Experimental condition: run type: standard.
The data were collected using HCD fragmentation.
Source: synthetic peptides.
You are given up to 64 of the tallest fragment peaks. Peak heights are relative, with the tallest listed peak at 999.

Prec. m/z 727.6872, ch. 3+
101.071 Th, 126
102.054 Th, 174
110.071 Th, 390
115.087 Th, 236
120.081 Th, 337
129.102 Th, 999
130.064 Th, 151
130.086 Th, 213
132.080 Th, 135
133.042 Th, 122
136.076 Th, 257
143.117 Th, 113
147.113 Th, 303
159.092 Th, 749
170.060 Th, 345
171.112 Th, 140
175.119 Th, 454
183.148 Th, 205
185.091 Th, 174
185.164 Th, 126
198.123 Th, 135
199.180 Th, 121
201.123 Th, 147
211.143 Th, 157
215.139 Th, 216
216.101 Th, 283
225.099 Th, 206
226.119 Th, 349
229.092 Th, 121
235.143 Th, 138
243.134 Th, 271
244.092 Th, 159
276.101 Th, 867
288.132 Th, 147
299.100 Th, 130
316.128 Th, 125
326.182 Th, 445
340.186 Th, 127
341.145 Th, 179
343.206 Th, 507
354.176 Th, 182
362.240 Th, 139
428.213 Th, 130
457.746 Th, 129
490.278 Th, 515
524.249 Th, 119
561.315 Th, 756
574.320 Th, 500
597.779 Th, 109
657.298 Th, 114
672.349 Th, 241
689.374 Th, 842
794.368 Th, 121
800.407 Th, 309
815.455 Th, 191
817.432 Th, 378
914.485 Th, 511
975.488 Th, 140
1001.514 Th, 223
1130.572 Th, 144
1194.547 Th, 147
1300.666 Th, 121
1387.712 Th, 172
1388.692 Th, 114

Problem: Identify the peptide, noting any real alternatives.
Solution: WENNIHSGLESPQQAFPAR
Probability: 99%

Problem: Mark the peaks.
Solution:
101.071 → imm(Q)
102.054 → imm(E)
110.071 → imm(H)
120.081 → imm(F)
143.117 → internal-GL-CO
159.092 → imm(W)
171.112 → internal-GL
175.119 → y(1)
185.091 → internal-SP
198.123 → internal-PQ-CO
215.139 → internal-LE-CO
225.099 → internal-HS
226.119 → internal-PQ
229.092 → internal-NN
243.134 → internal-LE
244.092 → internal-EN
288.132 → a(2)
316.128 → b(2)
326.182 → y(3)-NH3
343.206 → y(3)
354.176 → internal-PQQ
457.746 → y(8)²⁺
490.278 → y(4)
561.315 → y(5)
657.298 → b(5)
672.349 → y(6)-NH3
689.374 → y(6)
800.407 → y(7)-NH3
817.432 → y(7)
914.485 → y(8)
1001.514 → y(9)
1300.666 → y(12)

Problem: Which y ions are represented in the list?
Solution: y1, y3, y4, y5, y6, y7, y8, y9 and y12.

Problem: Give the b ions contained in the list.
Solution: b2 and b5.

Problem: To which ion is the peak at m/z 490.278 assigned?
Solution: m/z 490.278 corresponds to y(4), i.e. the last 4 residues (FPAR), charge 1+.